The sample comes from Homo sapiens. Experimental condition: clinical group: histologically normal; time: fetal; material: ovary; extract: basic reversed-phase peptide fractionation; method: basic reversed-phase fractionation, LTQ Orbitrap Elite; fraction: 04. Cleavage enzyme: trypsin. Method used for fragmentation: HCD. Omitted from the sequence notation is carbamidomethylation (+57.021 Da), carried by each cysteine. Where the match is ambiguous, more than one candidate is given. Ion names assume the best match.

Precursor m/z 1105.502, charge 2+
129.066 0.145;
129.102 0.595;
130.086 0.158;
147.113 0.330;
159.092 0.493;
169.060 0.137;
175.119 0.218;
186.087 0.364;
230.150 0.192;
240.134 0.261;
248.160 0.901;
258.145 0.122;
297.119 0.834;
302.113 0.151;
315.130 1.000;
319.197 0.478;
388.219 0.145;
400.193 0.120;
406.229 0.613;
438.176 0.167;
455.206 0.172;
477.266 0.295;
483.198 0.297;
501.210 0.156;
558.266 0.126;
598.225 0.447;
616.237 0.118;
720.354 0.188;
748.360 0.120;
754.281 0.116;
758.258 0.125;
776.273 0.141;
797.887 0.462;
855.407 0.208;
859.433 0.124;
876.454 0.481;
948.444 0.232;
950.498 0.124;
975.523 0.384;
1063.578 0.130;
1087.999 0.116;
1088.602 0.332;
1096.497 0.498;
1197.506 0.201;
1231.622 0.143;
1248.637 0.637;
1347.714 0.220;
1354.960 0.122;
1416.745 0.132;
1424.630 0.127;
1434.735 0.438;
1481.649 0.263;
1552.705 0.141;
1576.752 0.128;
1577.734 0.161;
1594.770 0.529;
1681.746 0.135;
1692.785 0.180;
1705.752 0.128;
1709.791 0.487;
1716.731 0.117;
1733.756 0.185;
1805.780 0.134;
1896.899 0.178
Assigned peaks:
| m/z | ion |
|---|---|
| 129.102 | y1-H2O |
| 130.086 | y1-NH3 |
| 147.113 | y1 |
| 159.092 | imm W |
| 169.060 | b2-H2O |
| 186.087 | int. GQ |
| 230.150 | y2-H2O |
| 248.160 | y2 |
| 297.119 | b3-H2O |
| 302.113 | int. WD |
| 315.130 | b3 |
| 319.197 | y3 |
| 388.219 | y4-H2O |
| 400.193 | int. RNE |
| 406.229 | y4 |
| 477.266 | y5 |
| 483.198 | b4-H2O |
| 501.210 | b4 |
| 598.225 | b5-H2O |
| 616.237 | b5 |
| 720.354 | y7 |
| 758.258 | b6-H2O |
| 776.273 | b6 |
| 797.887 | y14^2+ |
| 855.407 | y15^2+ |
| 859.433 | y8-NH3 |
| 876.454 | y8 |
| 948.444 | y16^2+ |
| 975.523 | y9 |
| 1088.602 | y10 |
| 1096.497 | parent-H2O^2+ |
| 1231.622 | y11-NH3 |
| 1248.637 | y11 |
| 1347.714 | y12 |
| 1434.735 | y13 |
| 1576.752 | y14-H2O |
| 1577.734 | y14-NH3 |
| 1594.770 | y14 |
| 1692.785 | y15-NH3 |
| 1705.752 | a14 |
| 1709.791 | y15 |
| 1733.756 | b14 |
Best candidate: EGQWDCSVCLVRNEASATK
Confidence: 99%
Could also be: none found
Monoisotopic mass: 2208.9892 Da | Protein: E3 SUMO-protein ligase RanBP2 (RANBP2, P49792) | Organism: Homo sapiens | Neutral mass: 2208.989 Da